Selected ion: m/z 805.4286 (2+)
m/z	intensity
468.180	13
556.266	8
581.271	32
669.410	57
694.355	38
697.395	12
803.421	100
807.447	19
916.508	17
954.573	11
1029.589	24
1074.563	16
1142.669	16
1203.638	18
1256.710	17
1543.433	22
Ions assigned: 803.421 -> y7 | 916.508 -> y8 +I | 1029.589 -> y9 +L | 1142.669 -> y10 +L | 1256.710 -> y11 +N | 697.395 -> y12^2 +H | 468.180 -> b4 | 581.271 -> b5 +L | 694.355 -> b6 +L | 807.447 -> b7 +I | 556.266 -> internal PESEL
Assignment: TDHNLLIPESELTK
How sure: fairly high, 90%
Mods: none
Molecular formula: C70H116N18O25
Monoisotopic mass: 1608.8359 Da
Precursor error: +4.2 ppm
Explained intensity: 71%
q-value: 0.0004
Observed mass: 1608.843 Da

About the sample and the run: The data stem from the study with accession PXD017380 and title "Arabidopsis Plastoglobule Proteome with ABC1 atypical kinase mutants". Organism: Arabidopsis thaliana. The sample: strain: Col-0; time: 2.5 weeks growth; medium: soil, 16 hour photoperiod. Enzyme: trypsin. Instrument for these spectra: Q Exactive.